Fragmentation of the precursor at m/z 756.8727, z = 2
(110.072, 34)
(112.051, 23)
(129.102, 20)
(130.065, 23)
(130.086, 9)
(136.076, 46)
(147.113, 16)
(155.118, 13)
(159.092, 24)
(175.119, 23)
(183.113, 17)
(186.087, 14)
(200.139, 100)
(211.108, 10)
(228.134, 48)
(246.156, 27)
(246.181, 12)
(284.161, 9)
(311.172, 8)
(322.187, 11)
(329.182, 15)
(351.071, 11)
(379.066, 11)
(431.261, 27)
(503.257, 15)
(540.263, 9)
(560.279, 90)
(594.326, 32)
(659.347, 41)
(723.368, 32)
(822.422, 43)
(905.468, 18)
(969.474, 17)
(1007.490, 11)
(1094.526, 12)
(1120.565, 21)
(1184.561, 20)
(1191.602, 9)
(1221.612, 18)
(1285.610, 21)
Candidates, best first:
1) NLTSQM[Oxidation]VEYGQVK (prob. 0.99)
Modified residues: oxidation on M6; Theoretical neutral mass: 1511.7290 Da; Matched intensity: 53%; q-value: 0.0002; Precursor neutral mass: 1511.731 Da; Stretches of unproven order: N1-L2, S4-Q5, M6-V7, G10-Q11
What each peak is: 147.113 -> y1 | 246.181 -> y2 | 431.261 -> y4 | 594.326 -> y5 | 723.368 -> y6 | 969.474 -> y8 | 1184.561 -> y10 | 1285.610 -> y11 | 228.134 -> b2 | 329.182 -> b3 | 129.102 -> y1-H2O | 130.086 -> y1-NH3 | 905.468 -> y8-CH4SO | 540.263 -> y9-H2O(2+) | 1120.565 -> y10-CH4SO | 1221.612 -> y11-CH4SO | 211.108 -> b2-NH3 | 311.172 -> b3-H2O | 200.139 -> a2 | 186.087 -> int GQ | 136.076 -> immonium Y

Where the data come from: Cleaved with trypsin. The mass spectrometer used was Q Exactive HF, with HCD as the fragmentation method.